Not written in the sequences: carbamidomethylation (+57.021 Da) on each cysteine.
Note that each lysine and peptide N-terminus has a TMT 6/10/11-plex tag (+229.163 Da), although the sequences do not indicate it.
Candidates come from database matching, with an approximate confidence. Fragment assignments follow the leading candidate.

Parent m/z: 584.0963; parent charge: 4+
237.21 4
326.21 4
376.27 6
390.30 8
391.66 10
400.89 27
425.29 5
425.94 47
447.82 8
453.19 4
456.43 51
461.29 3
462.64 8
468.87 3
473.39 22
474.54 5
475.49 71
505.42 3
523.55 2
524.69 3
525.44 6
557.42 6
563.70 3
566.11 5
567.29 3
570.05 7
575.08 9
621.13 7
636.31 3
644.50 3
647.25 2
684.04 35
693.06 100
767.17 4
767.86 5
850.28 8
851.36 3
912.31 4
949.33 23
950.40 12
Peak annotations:
* 693.06 = y11++
* 475.49 = b8++
* 425.94 = b7++
* 684.04 = y11-H2O++
* 400.89 = y5++
* 949.33 = b8
* 473.39 = y2
* 950.40 = b8 isotope
* 850.28 = b7
* 376.27 = y1
* 474.54 = y2 isotope
* 237.21 = y2++
* 644.50 = y10++
* 851.36 = b7 isotope
First choice: PAGPVQAVPPPPPVPTEPK, 90%
Intensity explained: 68% | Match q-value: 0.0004 | Protein: Splicing factor 3A subunit 1 (SF3A1, Q15459) | Residues: 2-20

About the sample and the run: Sampled organism(s): Homo sapiens. The sample: run type: fraction series; material: hiPSC-derived pancreatic endocrine cells and adult pancreatic islets (mixed in TMT pool); extract: basic pH reversed-phase peptide fraction. The proteins had been digested by trypsin. The measurements used Orbitrap Fusion as the mass spectrometer and CID for fragmentation. Fragment tolerance: 0.5 m/z.